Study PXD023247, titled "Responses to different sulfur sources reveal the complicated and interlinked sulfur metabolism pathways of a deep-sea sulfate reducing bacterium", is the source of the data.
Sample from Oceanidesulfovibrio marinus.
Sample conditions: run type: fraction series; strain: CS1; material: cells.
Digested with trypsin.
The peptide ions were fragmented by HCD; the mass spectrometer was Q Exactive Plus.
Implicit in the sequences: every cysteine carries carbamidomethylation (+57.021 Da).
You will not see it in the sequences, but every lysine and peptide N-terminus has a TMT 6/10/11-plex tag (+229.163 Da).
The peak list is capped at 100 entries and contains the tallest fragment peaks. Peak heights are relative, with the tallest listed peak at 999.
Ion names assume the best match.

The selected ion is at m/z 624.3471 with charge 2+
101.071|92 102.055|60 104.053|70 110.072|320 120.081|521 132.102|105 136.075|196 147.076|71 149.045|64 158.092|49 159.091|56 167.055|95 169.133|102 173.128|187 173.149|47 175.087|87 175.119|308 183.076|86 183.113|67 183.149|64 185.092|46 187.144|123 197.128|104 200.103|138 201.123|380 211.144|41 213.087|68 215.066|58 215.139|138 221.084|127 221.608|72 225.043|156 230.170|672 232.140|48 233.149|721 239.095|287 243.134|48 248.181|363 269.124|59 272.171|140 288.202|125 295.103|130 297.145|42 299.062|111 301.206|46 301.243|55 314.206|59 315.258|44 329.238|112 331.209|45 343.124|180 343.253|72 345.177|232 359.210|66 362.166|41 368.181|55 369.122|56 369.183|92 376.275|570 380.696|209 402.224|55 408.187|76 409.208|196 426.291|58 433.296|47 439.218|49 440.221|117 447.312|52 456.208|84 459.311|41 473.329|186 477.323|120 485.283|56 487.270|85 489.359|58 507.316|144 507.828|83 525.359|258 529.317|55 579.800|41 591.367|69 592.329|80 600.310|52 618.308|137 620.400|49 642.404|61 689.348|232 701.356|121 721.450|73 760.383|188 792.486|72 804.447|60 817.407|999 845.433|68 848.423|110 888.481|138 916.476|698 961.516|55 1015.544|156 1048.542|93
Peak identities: y1 = 132.102, y2 = 233.149, b1 = 359.210, b2 = 487.270, b3 = 618.308, b4 = 689.348, b5 = 760.383, b6 = 817.407, b7 = 916.476, b8 = 1015.544, y2-H2O = 215.139, y3-H2O = 314.206, a7 = 888.481, int(AAG) = 200.103, imm Q = 101.071, imm E = 102.055, imm M = 104.053, cleaved tag = 230.170
Putative IDs: {"EQMAAGVVTL": 0.99}
Taxon: Oceanidesulfovibrio marinus; Termini: one end was not made by the enzyme; Stretches of unproven order: none